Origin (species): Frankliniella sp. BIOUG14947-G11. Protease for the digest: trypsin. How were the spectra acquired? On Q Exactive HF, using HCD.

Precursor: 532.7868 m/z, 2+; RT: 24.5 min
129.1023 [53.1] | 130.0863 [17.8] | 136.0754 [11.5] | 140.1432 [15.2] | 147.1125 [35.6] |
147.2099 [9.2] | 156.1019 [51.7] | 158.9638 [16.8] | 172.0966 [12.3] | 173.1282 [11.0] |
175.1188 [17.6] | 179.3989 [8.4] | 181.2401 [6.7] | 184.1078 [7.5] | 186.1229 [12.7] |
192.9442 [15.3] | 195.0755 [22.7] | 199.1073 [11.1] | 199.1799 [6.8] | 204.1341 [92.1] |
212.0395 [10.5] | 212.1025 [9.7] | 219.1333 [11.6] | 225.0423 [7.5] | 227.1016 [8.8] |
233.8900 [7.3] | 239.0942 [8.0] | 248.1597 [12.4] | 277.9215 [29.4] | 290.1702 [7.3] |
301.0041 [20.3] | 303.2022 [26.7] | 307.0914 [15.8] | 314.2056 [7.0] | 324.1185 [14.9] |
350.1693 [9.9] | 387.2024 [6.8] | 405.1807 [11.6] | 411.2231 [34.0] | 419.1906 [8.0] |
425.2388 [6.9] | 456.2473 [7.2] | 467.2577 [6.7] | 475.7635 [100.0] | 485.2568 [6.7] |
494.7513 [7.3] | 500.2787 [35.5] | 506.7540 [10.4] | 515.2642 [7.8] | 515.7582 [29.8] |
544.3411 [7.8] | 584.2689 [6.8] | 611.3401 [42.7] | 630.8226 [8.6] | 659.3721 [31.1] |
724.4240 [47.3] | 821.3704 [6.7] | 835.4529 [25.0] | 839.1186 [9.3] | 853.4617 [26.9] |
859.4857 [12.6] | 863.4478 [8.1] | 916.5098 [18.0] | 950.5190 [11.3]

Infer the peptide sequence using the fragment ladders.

The 2+ precursor ion, m/z 532.7868, has neutral mass 1063.559 Da.

The y series is read from the C-terminus and starts from water plus a proton (19.018):
y1 147.1125: +128.0947 = K
y2 248.1597: +101.0472 = T
y3 411.2231: +163.0634 = Y
y? 611.3401: +200.1170 = a gap (could be L/I + S, or T + V, in either order)
y? 724.4240: +113.0839 = L/I
y? 853.4617: +129.0377 = E
y? 950.5190: +97.0573 = P
From the last y ion up to MH+: 114.05 = N

Result: NPEL[200.1170]YTK, incomplete where a mass is shown. Each L may be isoleucine.

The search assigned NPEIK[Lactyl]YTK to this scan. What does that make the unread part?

Gap 200.1170 -> K[Lactyl] (200.116)
The peptide's calculated mass is 1063.555 Da.

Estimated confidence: 90%
Ion assignments: 147.1125 = y1+, 248.1597 = y2+, 411.2231 = y3+, 611.3401 = y4+, 724.4240 = y5+, 853.4617 = y6+, 950.5190 = y7+, 475.7635 = y7++, 212.1025 = b2+, 129.1023 = y1-H2O+, 130.0863 = y1-NH3+, 835.4529 = y6-H2O+, 195.0755 = b2-NH3+, 324.1185 = b3-NH3+, 184.1078 = a2+, 136.0754 = imm. Y